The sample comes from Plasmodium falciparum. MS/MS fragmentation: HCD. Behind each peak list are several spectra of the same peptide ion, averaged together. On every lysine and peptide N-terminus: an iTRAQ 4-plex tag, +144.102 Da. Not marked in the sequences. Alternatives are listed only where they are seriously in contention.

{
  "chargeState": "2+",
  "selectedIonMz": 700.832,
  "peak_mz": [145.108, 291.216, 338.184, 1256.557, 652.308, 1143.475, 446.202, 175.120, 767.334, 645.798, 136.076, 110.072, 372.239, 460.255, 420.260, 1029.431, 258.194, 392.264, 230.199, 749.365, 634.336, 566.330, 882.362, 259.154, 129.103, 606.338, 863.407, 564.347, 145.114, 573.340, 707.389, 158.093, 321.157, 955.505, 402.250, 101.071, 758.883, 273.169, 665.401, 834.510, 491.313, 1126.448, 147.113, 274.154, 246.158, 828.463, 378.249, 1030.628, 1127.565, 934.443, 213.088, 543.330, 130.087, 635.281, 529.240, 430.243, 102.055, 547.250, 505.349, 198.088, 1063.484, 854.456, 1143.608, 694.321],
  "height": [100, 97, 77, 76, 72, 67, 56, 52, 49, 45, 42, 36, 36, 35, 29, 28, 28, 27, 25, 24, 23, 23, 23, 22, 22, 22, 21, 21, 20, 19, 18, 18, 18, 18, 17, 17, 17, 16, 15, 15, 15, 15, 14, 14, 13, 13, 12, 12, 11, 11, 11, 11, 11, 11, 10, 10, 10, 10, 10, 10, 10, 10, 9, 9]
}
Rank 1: LNFDDNAEYR 99%
Chemical formula: C58[13C]3H89N16[15N]O21
Calculated mass: 1399.6490 Da
Matched intensity: 48%
Bonds covered: 9 of 9
Order not fixed by the main ion series: none
Interpreted peaks: y(1) = 175.12; y(2) = 338.18; y(5) = 652.31; y(6) = 767.33; y(7) = 882.36; y(8) = 1029.43; y(9) = 1143.48; b(1) = 258.19; b(2) = 372.24; b(4) = 634.34; b(5) = 749.37; b(6) = 863.41; b(7) = 934.44; b(8) = 1063.48; y(1)-NH3 = 158.09; y(2)-NH3 = 321.16; y(5)-NH3 = 635.28; y(9)-NH3 = 1126.45; a(1) = 230.20; a(3) = 491.31; a(4) = 606.34; immonium E = 102.06; immonium Y = 136.08; intact tag = 145.11